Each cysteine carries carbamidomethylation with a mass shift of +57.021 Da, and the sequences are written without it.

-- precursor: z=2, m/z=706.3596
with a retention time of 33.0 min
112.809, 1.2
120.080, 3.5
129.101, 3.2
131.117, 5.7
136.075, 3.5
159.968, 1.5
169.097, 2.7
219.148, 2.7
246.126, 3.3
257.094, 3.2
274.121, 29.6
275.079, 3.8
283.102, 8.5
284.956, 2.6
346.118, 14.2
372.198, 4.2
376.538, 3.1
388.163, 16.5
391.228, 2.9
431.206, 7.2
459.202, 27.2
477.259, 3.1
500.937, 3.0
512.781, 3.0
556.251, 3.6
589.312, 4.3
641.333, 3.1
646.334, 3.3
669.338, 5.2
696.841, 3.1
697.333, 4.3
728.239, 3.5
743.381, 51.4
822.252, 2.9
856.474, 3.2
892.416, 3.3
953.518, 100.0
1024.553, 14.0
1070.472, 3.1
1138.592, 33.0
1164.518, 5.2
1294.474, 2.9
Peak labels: y_5 (589.312), y_6 (646.334), y_7 (743.381), y_7^2 (372.198), y_8 (856.474), y_9 (953.518), y_9^2 (477.259), y_10 (1024.553), y_10^2 (512.781), y_11 (1138.592), b_2 (274.121), b_3 (388.163), b_4 (459.202), b_5 (556.251), b_6 (669.338), a_2 (246.126), a_4 (431.206), internal AP (169.097), internal CN (275.079), internal CNA (346.118), Imm-Y (136.075)
Shortlist:
1. ICNAPLPGPGPYR, 99%
Modifications: only the fixed ones | Formula: C63H98N18O17S | Intensity explained: 82% | Bond coverage: 7 of 12 | Neutral mass: 1410.705 Da

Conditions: Recorded for this sample: run type: standard. Fragmentation was carried out by HCD. No biological sample was used; the peptides were synthesised.